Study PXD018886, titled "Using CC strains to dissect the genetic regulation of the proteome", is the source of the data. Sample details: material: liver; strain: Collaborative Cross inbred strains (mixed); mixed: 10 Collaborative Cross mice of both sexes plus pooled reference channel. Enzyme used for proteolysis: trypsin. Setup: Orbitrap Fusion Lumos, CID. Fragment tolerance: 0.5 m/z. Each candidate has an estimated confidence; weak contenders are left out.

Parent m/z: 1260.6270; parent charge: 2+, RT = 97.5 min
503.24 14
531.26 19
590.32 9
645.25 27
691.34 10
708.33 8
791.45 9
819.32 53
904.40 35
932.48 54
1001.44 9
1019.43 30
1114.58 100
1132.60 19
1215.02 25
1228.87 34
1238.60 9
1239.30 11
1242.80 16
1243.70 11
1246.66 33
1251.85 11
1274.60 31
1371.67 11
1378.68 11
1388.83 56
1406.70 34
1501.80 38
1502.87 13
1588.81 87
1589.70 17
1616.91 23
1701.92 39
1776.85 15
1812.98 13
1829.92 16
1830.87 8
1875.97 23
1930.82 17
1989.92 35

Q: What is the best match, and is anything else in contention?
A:
- [+229.1629]-LC[+57.0215]STQLSLNC[+57.0215]PLC[+57.0215]VNPVC[+57.0215]R (very high, 99%)

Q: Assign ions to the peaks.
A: 503.24 = b2; 531.26 = y4; 590.32 = b3; 645.25 = y5; 691.34 = b4; 791.45 = a5; 819.32 = b5; 904.40 = y7; 932.48 = b6; 1001.44 = b7-H2O; 1019.43 = b7; 1114.58 = y9; 1132.60 = b8; 1246.66 = b9; 1251.85 = precursor-H2O(2+); 1274.60 = y10; 1371.67 = y11-NH3; 1378.68 = a10; 1388.83 = y11; 1406.70 = b10; 1501.80 = y12; 1502.87 = y12 M+1; 1588.81 = y13; 1589.70 = y13 M+1; 1616.91 = b12; 1701.92 = y14; 1776.85 = b13; 1812.98 = y15-NH3; 1829.92 = y15; 1830.87 = y15 M+1; 1875.97 = b14; 1930.82 = y16; 1989.92 = b15